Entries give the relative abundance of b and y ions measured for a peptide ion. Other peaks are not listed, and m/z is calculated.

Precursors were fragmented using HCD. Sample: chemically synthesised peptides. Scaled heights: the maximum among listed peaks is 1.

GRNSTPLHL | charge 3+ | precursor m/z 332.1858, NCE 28
(132.10; 0.072)(y(1)) (208.11; 0.021)(b(4)²⁺) (214.13; 0.142)(b(2)) (240.15; 0.199)(y(4)²⁺) (258.63; 0.024)(b(5)²⁺) (269.16; 1.000)(y(2)) (328.17; 0.319)(b(3)) (382.24; 0.185)(y(3))
(415.20; 0.321)(b(4)) (479.30; 0.562)(y(4)) (516.25; 0.027)(b(5))

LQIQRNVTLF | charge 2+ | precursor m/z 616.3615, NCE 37
(166.09; 0.517)(y(1)) (242.15; 0.836)(b(2)) (279.17; 0.236)(y(2)) (355.23; 0.040)(b(3)) (377.22; 0.067)(b(6)²⁺) (477.28; 0.054)(b(8)²⁺) (639.39; 0.137)(b(5)) (749.43; 0.138)(y(6))
(753.44; 0.382)(b(6)) (852.51; 0.223)(b(7)) (877.49; 0.292)(y(7)) (953.55; 0.423)(b(8)) (990.57; 1.000)(y(8)) (1066.64; 0.063)(b(9)) (1118.63; 0.131)(y(9))

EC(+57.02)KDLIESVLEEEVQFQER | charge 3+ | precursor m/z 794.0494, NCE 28
(175.12; 0.263)(y(1)) (304.16; 0.262)(y(2)) (354.18; 0.074)(y(5)²⁺) (432.22; 0.450)(y(3)) (488.23; 0.132)(b(8)²⁺) (537.76; 0.173)(b(9)²⁺) (579.29; 0.987)(y(4)) (594.30; 0.112)(b(10)²⁺)
(646.29; 0.117)(b(5)) (658.82; 0.132)(b(11)²⁺) (707.35; 1.000)(y(5)) (723.35; 0.173)(b(12)²⁺) (759.37; 0.281)(b(6)) (787.87; 0.106)(b(13)²⁺) (806.42; 0.743)(y(6)) (888.41; 0.205)(b(7))
(935.46; 0.559)(y(7)) (975.45; 0.125)(b(8)) (1064.50; 0.687)(y(8)) (1074.51; 0.309)(b(9)) (1187.60; 0.115)(b(10)) (1193.54; 0.573)(y(9)) (1306.63; 0.328)(y(10))

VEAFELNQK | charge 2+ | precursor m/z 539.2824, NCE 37
(147.11; 0.059)(y(1)) (229.12; 1.000)(b(2)) (275.17; 0.167)(y(2)) (300.16; 0.174)(b(3)) (389.21; 0.459)(y(3)) (389.71; 0.018)(y(6)²⁺) (447.22; 0.008)(b(4)) (502.30; 0.366)(y(4))
(576.27; 0.012)(b(5)) (631.34; 0.297)(y(5)) (778.41; 0.229)(y(6)) (849.45; 0.450)(y(7)) (978.49; 0.122)(y(8))

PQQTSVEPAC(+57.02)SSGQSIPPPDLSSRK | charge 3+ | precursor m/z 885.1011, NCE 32
(226.12; 0.120)(b(2)) (354.18; 0.113)(b(3)) (401.72; 0.039)(y(7)²⁺) (450.25; 0.206)(y(8)²⁺) (455.22; 0.058)(b(4)) (477.28; 0.016)(y(4)) (498.78; 0.357)(y(9)²⁺) (542.26; 0.027)(b(5))
(590.36; 0.102)(y(5)) (641.33; 0.055)(b(6)) (770.37; 0.152)(b(7)) (802.44; 0.118)(y(7)) (899.49; 0.152)(y(8)) (938.46; 0.037)(b(9)) (942.47; 0.021)(y(18)²⁺) (996.55; 1.000)(y(9))
(1098.49; 0.022)(b(10)) (1109.63; 0.027)(y(10)) (1185.52; 0.025)(b(11)) (1196.66; 0.048)(y(11))